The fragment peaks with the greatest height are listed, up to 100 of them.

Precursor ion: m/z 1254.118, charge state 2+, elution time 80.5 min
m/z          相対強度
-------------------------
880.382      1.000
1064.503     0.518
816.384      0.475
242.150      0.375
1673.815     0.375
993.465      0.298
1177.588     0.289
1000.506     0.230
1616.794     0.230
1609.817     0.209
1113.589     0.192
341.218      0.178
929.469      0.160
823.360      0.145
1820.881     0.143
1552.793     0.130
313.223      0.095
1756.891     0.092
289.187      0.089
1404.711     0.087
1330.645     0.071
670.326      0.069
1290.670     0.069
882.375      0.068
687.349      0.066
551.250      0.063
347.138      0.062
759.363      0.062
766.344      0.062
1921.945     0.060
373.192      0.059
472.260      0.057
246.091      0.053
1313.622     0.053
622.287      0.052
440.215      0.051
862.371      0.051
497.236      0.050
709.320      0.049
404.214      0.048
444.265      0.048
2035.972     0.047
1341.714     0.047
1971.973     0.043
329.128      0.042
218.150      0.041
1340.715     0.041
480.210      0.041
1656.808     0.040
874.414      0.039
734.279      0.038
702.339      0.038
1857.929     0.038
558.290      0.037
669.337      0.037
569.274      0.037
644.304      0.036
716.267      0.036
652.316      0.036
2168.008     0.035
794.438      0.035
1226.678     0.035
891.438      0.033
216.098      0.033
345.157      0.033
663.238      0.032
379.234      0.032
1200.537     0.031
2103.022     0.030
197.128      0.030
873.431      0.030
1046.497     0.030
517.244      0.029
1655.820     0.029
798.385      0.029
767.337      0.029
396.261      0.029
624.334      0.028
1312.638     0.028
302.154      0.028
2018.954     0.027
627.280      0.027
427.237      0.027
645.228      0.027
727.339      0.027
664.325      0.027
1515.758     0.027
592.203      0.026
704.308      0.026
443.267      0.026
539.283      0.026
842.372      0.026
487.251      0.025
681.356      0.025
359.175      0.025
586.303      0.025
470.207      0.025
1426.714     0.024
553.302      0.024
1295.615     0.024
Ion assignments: 218.150 y2 +AK; 289.187 y3 +A; 404.214 y4 +D; 551.250 y5 +M[+15.9949]; 622.287 y6 +A; 709.320 y7 +S; 766.344 y8 +G; 823.360 y9 +G; 880.382 y10 +G; 993.465 y11 +I; 1064.503 y12 +A; 1177.588 y13 +I; 1290.670 y14 +I; 1404.711 y15 +N; 1616.794 y17 +PD; 1673.815 y18 +G; 1820.881 y19 +F; 1921.945 y20 +T; 2035.972 y21 +N; 242.150 b3 +GLA; 341.218 b4 +V; 472.260 b5 +M; 586.303 b6 +N; 687.349 b7 +T; 891.438 b9 +FG; 1330.645 b13; 487.251 y5-CH4SO; 558.290 y6-CH4SO; 702.339 y8-CH4SO; 759.363 y9-CH4SO; 816.384 y10-CH4SO; 862.371 y10-H2O; 929.469 y11-CH4SO; 1000.506 y12-CH4SO; 1046.497 y12-H2O; 1113.589 y13-CH4SO; 1226.678 y14-CH4SO; 1340.715 y15-CH4SO; 1552.793 y17-CH4SO; 1609.817 y18-CH4SO; 1655.820 y18-H2O; 1756.891 y19-CH4SO; 1857.929 y20-CH4SO; 1971.973 y21-CH4SO; 2018.954 y21-NH3; 2103.022 y22-CH4SO; 569.274 b6-NH3; 669.337 b7-H2O; 670.326 b7-NH3; 873.431 b9-H2O; 874.414 b9-NH3; 1200.537 b12-NH3; 1312.638 b13-H2O; 1313.622 b13-NH3; 1426.714 b14-NH3; 313.223 a4; 444.265 a5; 216.098 int(NT); 246.091 int(MN); 302.154 int(AVM); 329.128 int(MNT-H2O); 345.157 int(VMN); 347.138 int(MNT); 440.215 int(PDNI); 553.302 int(PDNII); 624.334 int(PDNIIA); 1341.714 y15-CH4SO isotope
Best hit: GLAVMNTFGPDNIIAIGGGSAM[+15.9949]DAAK
Est. probability: 0.99
Theoretical neutral mass: 2506.2196 Da
Intensity explained: 87%
Bond coverage: 21 of 25
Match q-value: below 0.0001
Measured neutral mass: 2506.221 Da
Residues the ladder does not order: G1-A3, P10-D11, A25-K26

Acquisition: Sample from Entamoeba histolytica HM-1:IMSS. The sample: strain: HM-1:IMSS; material: trophozoites; genotype: empty vector (pEhEx-HA mock); treatment: DSP crosslinking; medium: BIS medium; extract: anti-HA co-immunoprecipitation eluate. For digestion, trypsin was used. The instrument was Orbitrap Fusion Lumos.